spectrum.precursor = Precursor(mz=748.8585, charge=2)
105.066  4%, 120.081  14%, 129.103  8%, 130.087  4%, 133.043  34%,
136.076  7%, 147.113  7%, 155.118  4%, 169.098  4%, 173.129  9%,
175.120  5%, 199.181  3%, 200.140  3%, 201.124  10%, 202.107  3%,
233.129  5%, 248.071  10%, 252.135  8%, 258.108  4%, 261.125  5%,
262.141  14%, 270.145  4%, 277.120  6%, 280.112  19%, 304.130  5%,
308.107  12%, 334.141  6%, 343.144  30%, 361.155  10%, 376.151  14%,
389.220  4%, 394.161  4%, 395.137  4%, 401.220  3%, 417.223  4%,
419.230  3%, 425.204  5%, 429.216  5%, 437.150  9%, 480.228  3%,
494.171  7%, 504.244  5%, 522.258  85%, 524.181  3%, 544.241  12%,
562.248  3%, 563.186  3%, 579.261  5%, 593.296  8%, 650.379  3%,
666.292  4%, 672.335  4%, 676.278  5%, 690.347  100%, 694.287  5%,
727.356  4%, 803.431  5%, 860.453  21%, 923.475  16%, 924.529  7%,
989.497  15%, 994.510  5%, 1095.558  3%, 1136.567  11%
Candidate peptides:
  LSC[Carbamidomethyl]FEGIPAPYDK, almost certain
Precursor mass error: +0.5 ppm
Intensity explained: 83%
Bond coverage: 11 of 12
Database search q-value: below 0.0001
Protein match: 60S ribosomal protein L13a (Esi_0008_0066, D7G6W9)
Precursor neutral mass: 1495.702 Da
Stretches of unproven order: L1-S2
Peak assignments: 120.081 [immonium F]; 129.103 [y1-H2O]; 130.087 [y1-NH3]; 133.043 [immonium C(cam)]; 136.076 [immonium Y]; 147.113 [y1]; 169.098 [PA internal]; 173.129 [a2]; 201.124 [b2]; 233.129 [PY-CO internal]; 248.071 [SC[Carbamidomethyl] internal]; 261.125 [PY internal]; 262.141 [y2]; 277.120 [FE internal]; 280.112 [C[Carbamidomethyl]F-CO internal]; 308.107 [C[Carbamidomethyl]F internal]; 334.141 [FEG internal]; 343.144 [b3-H2O]; 361.155 [b3]; 376.151 [PYD internal]; 395.137 [SC[Carbamidomethyl]F internal]; 425.204 [y3]; 429.216 [PAPY internal]; 437.150 [C[Carbamidomethyl]FE internal]; 494.171 [C[Carbamidomethyl]FEG internal]; 504.244 [y4-H2O]; 522.258 [y4]; 524.181 [SC[Carbamidomethyl]FE internal]; 544.241 [PAPYD internal]; 593.296 [y5]; 666.292 [a6]; 672.335 [y6-H2O]; 676.278 [b6-H2O]; 690.347 [y6]; 694.287 [b6]; 803.431 [y7]; 860.453 [y8]; 989.497 [y9]; 1136.567 [y10]

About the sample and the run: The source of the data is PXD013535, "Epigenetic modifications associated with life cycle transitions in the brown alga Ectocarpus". Taxon: Ectocarpus siliculosus. The sample: strain: Ec32; material: histones from isolated nuclei; extract: acid-extracted histones, SDS-PAGE gel band, protease digest. The digesting enzyme was trypsin. Setup: Q Exactive HF-X, HCD.